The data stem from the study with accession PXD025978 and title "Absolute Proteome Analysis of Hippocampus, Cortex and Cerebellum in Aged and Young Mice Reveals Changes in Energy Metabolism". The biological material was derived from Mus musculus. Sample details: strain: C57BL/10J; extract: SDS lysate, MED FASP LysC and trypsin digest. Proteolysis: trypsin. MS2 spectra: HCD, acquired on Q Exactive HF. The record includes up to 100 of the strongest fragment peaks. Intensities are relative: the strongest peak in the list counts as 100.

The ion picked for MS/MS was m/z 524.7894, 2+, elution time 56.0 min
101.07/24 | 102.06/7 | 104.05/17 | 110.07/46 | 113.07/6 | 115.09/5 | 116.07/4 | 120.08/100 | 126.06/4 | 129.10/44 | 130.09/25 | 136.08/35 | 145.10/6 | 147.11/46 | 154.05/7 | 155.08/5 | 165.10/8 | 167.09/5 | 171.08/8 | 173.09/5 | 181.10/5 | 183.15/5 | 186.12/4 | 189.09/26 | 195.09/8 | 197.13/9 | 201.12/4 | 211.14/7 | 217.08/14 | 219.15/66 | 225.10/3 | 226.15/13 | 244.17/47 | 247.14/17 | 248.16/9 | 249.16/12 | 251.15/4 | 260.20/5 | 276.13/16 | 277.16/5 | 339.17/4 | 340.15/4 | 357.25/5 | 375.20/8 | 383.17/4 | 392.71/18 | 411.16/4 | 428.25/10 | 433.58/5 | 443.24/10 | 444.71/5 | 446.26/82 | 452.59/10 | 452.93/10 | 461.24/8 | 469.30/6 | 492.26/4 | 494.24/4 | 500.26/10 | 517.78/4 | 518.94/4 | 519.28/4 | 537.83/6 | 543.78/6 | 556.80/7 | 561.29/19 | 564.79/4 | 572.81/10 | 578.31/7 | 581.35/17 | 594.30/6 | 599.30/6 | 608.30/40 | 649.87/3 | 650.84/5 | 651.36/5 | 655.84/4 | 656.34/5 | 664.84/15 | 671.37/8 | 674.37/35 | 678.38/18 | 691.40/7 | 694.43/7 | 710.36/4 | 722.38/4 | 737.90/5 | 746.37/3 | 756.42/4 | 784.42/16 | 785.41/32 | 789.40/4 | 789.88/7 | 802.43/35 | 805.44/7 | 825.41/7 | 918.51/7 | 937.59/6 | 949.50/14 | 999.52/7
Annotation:
147.11: y1 +K
248.16: y2 +T
446.26: y4 +PT
561.29: y5 +D
674.37: y6 +I
802.43: y7 +Q
949.50: y8 +F
247.14: b2 +VF
375.20: b3 +Q
129.10: y1-H2O
130.09: y1-NH3
428.25: y4-H2O
784.42: y7-H2O
785.41: y7-NH3
392.71: y7-H2O 2+
219.15: a2
276.13: internal FQ
101.07: Q immonium
120.08: F immonium
Possible identities: {"VFQIDPTTK": 0.99}
Chemical formula: C48H77N11O15
Calculated monoisotopic mass: 1047.5601 Da
Error: +4.0 ppm
Cleavages seen: 7 of 8
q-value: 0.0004
From protein: Homer protein homolog 3 (Homer3, Q99JP6)
Species: Mus musculus
Observed mass: 1047.564 Da
Termini: one end was not made by the enzyme